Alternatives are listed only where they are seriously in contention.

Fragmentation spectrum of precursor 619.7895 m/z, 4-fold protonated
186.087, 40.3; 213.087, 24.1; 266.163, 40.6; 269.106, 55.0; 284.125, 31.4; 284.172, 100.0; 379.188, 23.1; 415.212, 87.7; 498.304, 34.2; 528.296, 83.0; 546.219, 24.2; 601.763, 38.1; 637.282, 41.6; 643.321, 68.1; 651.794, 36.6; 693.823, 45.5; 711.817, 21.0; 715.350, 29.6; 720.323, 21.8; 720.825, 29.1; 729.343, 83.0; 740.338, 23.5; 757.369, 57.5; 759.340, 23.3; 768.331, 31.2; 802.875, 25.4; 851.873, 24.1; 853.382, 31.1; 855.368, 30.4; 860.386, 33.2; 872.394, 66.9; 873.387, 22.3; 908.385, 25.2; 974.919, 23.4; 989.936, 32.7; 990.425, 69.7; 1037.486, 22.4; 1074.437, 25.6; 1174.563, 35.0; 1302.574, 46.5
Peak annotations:
mz,ion
186.087,internal-GQ
213.087,internal-PD
266.163,y2-H2O
269.106,internal-MH
284.125,internal-PDA
284.172,y2
379.188,y6 2+
415.212,y3
498.304,b5
528.296,y4
546.219,internal-PDAFD
643.321,y5
651.794,y11 2+
693.823,b12 2+
711.817,y12-NH3 2+
720.323,y12 2+
720.825,b13-NH3 2+
729.343,b13 2+
740.338,y6-NH3
757.369,y6
802.875,b14 2+
851.873,b15-NH3 2+
855.368,y7-NH3
860.386,b15 2+
872.394,y7
908.385,y15 2+
974.919,b17 2+
989.936,y16 2+
1174.563,b10
1302.574,y11
Putative IDs:
1) ALKGQYNFDHPDAFDNDLMHK [0.99]
Mods: none | Molecular formula: C110H158N30O34S | Monoisotopic mass: 2475.1277 Da | Matched intensity: 79% | Bonds covered: 12 of 20 | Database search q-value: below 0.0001 | Protein: Uridine-cytidine kinase 1 (Uck1, P52623) | Protein's organism: Mus musculus | Stretches of unproven order: A1-Q5, N7-D9, P11-D12, H20-K21

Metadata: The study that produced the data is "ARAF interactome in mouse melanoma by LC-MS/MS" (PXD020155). The sample was taken from Mus musculus. Sample details: strain: NRAS-mutated mouse melanoma cells; material: cultured melanoma cells; medium: HAM F-12 with 10% fetal bovine serum; extract: anti-ARAF immunoprecipitation, on-bead tryptic digest. Digest: trypsin. Run on Q Exactive HF-X, fragmented with HCD.